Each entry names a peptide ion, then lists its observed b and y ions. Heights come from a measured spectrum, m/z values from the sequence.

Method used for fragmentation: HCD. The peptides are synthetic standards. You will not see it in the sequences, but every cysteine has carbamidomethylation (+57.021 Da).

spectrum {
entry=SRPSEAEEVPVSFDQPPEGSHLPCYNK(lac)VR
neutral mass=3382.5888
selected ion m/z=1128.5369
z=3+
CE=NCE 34
MZ RA Annotation
175.119 34 y(1)+
244.140 17 b(2)+
443.699 13 b(8)++
588.346 12 y(4)+
751.410 15 y(5)+
757.348 18 b(7)+
886.390 100 b(8)+
985.458 91 b(9)+
1181.580 15 b(11)+
1268.612 17 b(12)+
1415.680 10 b(13)+
1530.707 90 b(14)+
1658.766 35 b(15)+
}

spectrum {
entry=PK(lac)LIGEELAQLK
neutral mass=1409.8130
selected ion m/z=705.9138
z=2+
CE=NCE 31
MZ RA Annotation
147.113 55 y(1)+
260.197 38 y(2)+
298.176 100 b(2)+
388.255 30 y(3)+
411.260 60 b(3)+
459.293 8 y(4)+
476.771 14 b(8)++
512.290 23 b(9)++
524.344 24 b(4)+
572.377 14 y(5)+
581.366 1 b(5)+
701.419 10 y(6)+
830.462 7 y(7)+
839.451 10 b(7)+
887.483 82 y(8)+
952.535 7 b(8)+
1000.567 59 y(9)+
1113.651 51 y(10)+
}

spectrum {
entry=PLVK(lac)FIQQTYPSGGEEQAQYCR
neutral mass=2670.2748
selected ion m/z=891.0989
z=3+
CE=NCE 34
MZ RA Annotation
175.119 67 y(1)+
211.144 38 b(2)+
310.213 31 b(3)+
385.744 13 b(6)++
510.329 75 b(4)+
564.327 8 b(9)++
657.397 100 b(5)+
770.481 63 b(6)+
898.540 38 b(7)+
1026.598 14 b(8)+
1140.474 15 y(9)+
1197.495 28 y(10)+
}

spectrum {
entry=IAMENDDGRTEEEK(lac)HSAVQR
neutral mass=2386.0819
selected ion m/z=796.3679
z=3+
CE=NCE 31
MZ RA Annotation
175.119 17 y(1)+
185.128 79 b(2)+
303.178 3 y(2)+
316.169 18 b(3)+
349.191 27 y(6)++
402.246 2 y(3)+
445.212 5 b(4)+
449.249 19 y(7)++
473.283 12 y(4)+
513.770 4 y(8)++
559.254 10 b(5)+
560.315 33 y(5)+
578.291 7 y(9)++
642.813 3 y(10)++
674.281 2 b(6)+
681.286 1 b(12)++
693.336 2 y(11)++
697.374 32 y(6)+
789.308 1 b(7)+
799.898 39 y(13)++
857.411 21 y(14)++
897.490 5 y(7)+
914.925 12 y(15)++
957.910 2 b(16)++
971.946 64 y(16)++
993.429 1 b(17)++
1026.533 3 y(8)+
1036.467 52 y(17)++
1042.963 1 b(18)++
1101.988 100 y(18)++
1103.479 22 b(10)+
1106.992 4 b(19)++
1137.506 63 y(19)++
1155.575 3 y(9)+
1232.521 1 b(11)+
1361.564 2 b(12)+
1385.666 2 y(11)+
1690.722 5 b(14)+
}

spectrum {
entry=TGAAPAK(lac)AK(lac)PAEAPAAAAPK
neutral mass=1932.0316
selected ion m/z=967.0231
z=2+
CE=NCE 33
MZ RA Annotation
147.113 4 y(1)+
159.076 7 b(2)+
230.114 22 b(3)+
244.166 19 y(2)+
301.151 7 b(4)+
315.203 7 y(3)+
386.240 8 y(4)+
398.203 3 b(5)+
457.277 11 y(5)+
469.241 4 b(6)+
497.272 1 y(11)++
528.314 1 y(6)+
597.330 3 y(12)++
625.367 22 y(7)+
669.357 9 b(7)+
696.404 13 y(8)+
732.906 2 y(14)++
740.394 6 b(8)+
816.951 12 y(16)++
825.446 7 y(9)+
852.470 2 y(17)++
896.484 3 y(10)+
940.510 10 b(9)+
993.536 100 y(11)+
1193.652 26 y(12)+
1264.690 27 y(13)+
1308.679 1 b(13)+
1464.806 7 y(14)+
1535.843 4 y(15)+
1632.896 12 y(16)+
}

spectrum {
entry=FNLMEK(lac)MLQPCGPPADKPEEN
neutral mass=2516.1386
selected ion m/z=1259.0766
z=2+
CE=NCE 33
MZ RA Annotation
262.103 15 y(2)+
262.119 100 b(2)+
375.203 74 b(3)+
488.199 43 y(4)+
506.243 22 b(4)+
616.294 56 y(5)+
635.286 22 b(5)+
802.358 22 y(7)+
835.402 53 b(6)+
899.411 21 y(8)+
966.442 24 b(7)+
996.463 83 y(9)+
1053.485 56 y(10)+
}

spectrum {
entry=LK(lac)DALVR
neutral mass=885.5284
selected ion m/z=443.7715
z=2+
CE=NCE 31
MZ RA Annotation
175.119 41 y(1)+
274.187 5 y(2)+
314.207 14 b(2)+
387.229 11 y(6)++
387.271 6 y(3)+
429.234 5 b(3)+
458.309 23 y(4)+
500.271 2 b(4)+
573.336 100 y(5)+
613.356 1 b(5)+
773.452 39 y(6)+
}

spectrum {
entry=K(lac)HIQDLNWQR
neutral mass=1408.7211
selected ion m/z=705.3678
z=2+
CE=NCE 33
MZ RA Annotation
175.119 12 y(1)+
303.178 4 y(2)+
338.182 100 b(2)+
451.266 25 b(3)+
461.243 1 b(7)++
489.257 5 y(3)+
579.325 3 b(4)+
603.300 7 y(4)+
605.310 34 y(9)++
694.352 7 b(5)+
716.384 26 y(5)+
807.436 4 b(6)+
831.411 21 y(6)+
921.479 4 b(7)+
959.469 64 y(7)+
1072.553 84 y(8)+
1107.558 2 b(8)+
1209.612 6 y(9)+
1235.617 1 b(9)+
}

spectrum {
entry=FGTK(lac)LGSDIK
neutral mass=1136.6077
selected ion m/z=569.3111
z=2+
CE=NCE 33
MZ RA Annotation
147.113 49 y(1)+
205.097 28 b(2)+
260.142 6 y(5)++
260.197 70 y(2)+
306.145 7 b(3)+
310.176 42 b(5)++
375.224 7 y(3)+
416.742 8 y(7)++
462.256 8 y(4)+
467.266 10 y(8)++
495.777 1 y(9)++
506.261 10 b(4)+
519.277 86 y(5)+
619.345 4 b(5)+
632.361 100 y(6)+
676.366 1 b(6)+
763.398 1 b(7)+
832.477 46 y(7)+
878.425 6 b(8)+
933.525 28 y(8)+
990.547 52 y(9)+
}